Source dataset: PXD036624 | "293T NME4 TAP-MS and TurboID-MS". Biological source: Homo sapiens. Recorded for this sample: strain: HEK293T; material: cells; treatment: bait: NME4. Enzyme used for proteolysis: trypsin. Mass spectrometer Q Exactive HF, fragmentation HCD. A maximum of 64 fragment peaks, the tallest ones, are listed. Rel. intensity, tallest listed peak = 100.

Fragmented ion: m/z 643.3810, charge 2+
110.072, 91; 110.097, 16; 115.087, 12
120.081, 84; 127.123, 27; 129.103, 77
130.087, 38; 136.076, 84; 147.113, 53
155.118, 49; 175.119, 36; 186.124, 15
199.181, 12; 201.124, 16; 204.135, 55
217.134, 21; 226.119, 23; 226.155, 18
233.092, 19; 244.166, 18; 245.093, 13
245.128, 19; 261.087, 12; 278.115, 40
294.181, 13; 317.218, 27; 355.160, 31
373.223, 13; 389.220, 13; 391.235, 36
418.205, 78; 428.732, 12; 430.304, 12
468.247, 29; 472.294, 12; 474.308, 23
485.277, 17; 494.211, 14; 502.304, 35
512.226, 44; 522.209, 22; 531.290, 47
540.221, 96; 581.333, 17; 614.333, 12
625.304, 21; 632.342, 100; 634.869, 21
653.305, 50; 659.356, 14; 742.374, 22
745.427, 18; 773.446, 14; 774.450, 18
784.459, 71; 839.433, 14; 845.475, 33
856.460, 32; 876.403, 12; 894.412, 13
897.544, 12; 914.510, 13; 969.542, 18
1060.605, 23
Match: [Delta:H(2)C(2)]-KAYLPQELLGK
Assignment confidence: 0.85
Alternatives: another sequence or form (0.15)
Mods: an acetaldehyde adduct on the N-terminus
Monoisotopic mass: 1284.7442 Da
Precursor mass error: +2.5 ppm
Bonds covered: 8 of 10
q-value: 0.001
Species: Homo sapiens
Observed mass: 1284.747 Da
Order not shown by the fragments: P5-E7
Fragment ions:
147.113  y1
204.135  y2
317.218  y3
430.304  y4
784.459  y7
897.544  y8
1060.605  y9
155.118  b1
226.155  b2
389.220  b3
502.304  b4
856.460  b7
428.732  b7^2+
969.542  b8
485.277  b8^2+
129.103  y1-H2O
130.087  y1-NH3
186.124  y2-H2O
839.433  b7-NH3
127.123  a1
474.308  a4
634.869  precursor-NH3^2+
355.160  int. PQE
468.247  int. LPQE
581.333  int. PQELL
136.076  imm Y